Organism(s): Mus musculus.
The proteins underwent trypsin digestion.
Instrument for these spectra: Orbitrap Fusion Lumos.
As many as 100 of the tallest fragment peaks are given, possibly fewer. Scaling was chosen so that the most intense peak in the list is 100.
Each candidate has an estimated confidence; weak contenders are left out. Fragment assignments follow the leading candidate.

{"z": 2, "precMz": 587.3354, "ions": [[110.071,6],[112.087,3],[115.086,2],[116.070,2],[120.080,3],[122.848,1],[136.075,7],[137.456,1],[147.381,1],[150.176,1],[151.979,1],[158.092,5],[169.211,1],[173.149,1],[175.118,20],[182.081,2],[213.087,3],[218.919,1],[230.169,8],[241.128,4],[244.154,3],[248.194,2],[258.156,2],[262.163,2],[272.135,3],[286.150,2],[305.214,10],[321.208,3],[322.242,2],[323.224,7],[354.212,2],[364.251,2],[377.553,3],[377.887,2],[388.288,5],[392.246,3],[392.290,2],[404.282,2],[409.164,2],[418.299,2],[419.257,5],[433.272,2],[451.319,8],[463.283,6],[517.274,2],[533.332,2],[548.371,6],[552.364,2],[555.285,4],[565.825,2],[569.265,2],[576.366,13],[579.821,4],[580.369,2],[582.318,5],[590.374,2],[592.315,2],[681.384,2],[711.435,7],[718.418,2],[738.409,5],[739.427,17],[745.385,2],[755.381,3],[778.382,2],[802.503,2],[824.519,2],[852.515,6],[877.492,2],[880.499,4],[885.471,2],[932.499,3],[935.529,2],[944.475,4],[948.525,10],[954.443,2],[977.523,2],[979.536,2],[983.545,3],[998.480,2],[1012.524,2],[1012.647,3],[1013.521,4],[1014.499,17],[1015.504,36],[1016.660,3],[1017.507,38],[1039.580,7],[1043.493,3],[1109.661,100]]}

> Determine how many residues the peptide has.
Peptide length = 7 residues.

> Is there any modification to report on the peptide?
Yes - a TMTpro tag on the N-terminus and oxidation on M6.

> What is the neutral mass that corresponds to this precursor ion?
It comes to 1172.656 Da, via (m/z − 1.00728) × 2.

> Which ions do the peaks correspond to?
y1 at 175.118, b1 at 392.246, b2 at 463.283, b3 at 576.366, b4 at 739.427, b5 at 852.515, y1-NH3 at 158.092, y2-CH4SO at 258.156, y6-CH4SO at 718.418, a1 at 364.251, a3 at 548.371, a4 at 711.435, a5 at 824.519, imm(R-NH3) at 112.087, imm(Y) at 136.075, tag ion at 305.214

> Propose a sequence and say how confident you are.
[+304.2071]-SAIYLM[+15.9949]R, probability 0.98

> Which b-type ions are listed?
b1, b2, b3, b4 and b5.

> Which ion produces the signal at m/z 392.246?
m/z: 392.246 | Ion: b1 | Description: the first residue (S), charge 1+

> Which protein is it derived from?
T-cell immunomodulatory protein (Itfg1, Q99KW9), residues 286 to 292.